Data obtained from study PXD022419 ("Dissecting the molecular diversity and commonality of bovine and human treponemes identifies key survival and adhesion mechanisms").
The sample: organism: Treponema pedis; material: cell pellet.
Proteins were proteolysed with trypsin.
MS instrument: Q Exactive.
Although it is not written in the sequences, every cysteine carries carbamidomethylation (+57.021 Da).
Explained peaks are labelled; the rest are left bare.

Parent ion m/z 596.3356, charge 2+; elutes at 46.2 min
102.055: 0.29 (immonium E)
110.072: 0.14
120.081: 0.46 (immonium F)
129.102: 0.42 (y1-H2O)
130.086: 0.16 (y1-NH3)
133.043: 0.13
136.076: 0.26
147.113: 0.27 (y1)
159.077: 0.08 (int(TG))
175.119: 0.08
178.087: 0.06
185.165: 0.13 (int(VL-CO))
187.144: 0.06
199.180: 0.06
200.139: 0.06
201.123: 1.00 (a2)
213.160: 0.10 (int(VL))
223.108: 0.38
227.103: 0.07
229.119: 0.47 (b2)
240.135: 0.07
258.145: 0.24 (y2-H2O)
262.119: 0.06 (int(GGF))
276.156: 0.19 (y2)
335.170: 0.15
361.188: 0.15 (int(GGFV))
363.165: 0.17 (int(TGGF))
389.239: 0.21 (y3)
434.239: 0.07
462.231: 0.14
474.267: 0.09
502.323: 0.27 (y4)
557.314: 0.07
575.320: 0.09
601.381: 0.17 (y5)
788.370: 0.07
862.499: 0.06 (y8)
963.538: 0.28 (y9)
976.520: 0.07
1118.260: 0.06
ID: VETGGFVLIEK (almost certain, 99%)
Explained intensity: 70%; Bonds covered: 7 of 10; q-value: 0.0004; Protein match: Putative RND superfamilyresistance-nodulation-cell division antibiotic:proton (H+) (TPE_2751, S6A2A8); Residues: 723-733; Observed mass: 1190.657 Da